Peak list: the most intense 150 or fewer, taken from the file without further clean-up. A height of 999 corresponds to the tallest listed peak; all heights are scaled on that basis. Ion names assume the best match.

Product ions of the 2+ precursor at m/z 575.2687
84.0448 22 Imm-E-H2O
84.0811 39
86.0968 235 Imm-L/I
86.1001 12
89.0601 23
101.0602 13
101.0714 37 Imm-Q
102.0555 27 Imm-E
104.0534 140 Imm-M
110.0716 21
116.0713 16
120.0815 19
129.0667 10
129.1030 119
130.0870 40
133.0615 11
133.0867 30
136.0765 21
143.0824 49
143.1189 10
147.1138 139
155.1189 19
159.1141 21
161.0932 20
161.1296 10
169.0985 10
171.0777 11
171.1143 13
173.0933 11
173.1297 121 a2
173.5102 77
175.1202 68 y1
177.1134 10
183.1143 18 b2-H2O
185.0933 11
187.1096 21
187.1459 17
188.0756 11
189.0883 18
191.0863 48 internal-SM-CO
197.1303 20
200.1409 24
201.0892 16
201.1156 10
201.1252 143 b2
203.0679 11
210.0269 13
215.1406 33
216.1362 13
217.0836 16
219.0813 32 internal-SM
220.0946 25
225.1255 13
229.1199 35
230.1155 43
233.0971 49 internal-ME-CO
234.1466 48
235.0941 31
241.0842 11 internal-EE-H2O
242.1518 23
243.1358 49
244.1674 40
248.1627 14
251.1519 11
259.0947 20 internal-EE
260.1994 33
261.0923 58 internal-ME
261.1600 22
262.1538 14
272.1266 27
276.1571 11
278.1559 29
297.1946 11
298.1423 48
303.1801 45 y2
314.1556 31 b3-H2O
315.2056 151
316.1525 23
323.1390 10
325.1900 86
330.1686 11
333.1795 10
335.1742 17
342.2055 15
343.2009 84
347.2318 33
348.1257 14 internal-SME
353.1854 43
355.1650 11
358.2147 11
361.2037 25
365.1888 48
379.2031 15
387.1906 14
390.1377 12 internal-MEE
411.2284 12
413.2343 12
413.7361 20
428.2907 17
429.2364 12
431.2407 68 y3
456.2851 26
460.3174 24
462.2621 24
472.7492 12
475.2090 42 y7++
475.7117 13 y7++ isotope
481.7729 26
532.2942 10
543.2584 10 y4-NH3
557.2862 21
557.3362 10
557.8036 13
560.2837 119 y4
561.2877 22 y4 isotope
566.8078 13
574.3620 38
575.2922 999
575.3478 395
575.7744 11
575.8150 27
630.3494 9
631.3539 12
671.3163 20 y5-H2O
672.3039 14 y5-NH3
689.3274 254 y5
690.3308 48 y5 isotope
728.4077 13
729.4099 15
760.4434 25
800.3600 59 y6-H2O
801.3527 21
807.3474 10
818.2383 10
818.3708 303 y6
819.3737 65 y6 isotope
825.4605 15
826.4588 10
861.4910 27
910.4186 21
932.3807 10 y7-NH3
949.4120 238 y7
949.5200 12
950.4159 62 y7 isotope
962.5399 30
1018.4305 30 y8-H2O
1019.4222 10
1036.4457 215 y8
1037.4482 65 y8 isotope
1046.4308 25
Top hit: LSMEEEQQR [99%]
Elemental formula: C45H76N14O19S | Backbone bonds with an ion: 8 of 8 | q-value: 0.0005 | Protein: 26S proteasome regulatory subunit RPN10 (RPN10, P38886) | Location: 234-242 | Protein's organism: Saccharomyces cerevisiae | Observed mass: 1148.523 Da

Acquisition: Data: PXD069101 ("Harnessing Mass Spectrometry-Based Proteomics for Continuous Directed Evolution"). The sample derives from Saccharomyces cerevisiae. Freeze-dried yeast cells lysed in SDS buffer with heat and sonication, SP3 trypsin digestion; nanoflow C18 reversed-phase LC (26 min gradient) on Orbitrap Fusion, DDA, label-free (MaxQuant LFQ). Sample details: method: nano C18 LC, Orbitrap Fusion DDA, label-free. Digestion: trypsin. Ions fragmented via HCD.